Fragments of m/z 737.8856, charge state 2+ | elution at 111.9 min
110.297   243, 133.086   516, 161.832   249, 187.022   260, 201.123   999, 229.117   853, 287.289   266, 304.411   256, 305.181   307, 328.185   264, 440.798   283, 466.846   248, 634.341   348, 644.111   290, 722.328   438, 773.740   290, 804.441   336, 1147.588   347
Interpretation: DLVDDLK(ac)SELTGK (0.90)
Monoisotopic mass: 1473.7563 Da | Mass error: +0.3 ppm | Cleavages seen: 5 of 12 | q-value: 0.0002 | Protein: Annexin A5 (Anxa5, P48036) | Protein positions: 62-74 | Species: Mus musculus | Measured neutral mass: 1473.757 Da | Order taken from the database: D1-L2, D4-L6, S8-L10, T11-K13
Annotation: 201.12 is a2, 229.12 is b2, 634.34 is y6, 1147.59 is y10, 804.44 is y7, 305.18 is y3, 328.19 is b3

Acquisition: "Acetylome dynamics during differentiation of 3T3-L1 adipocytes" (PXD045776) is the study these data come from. The sample material stems from Mus musculus. Recorded for this sample: strain: 3T3-L1; material: differentiating adipocyte cells; extract: acetyl-lysine peptide immunoaffinity enrichment. The digest was prepared with trypsin. Instrument of acquisition: Q Exactive HF.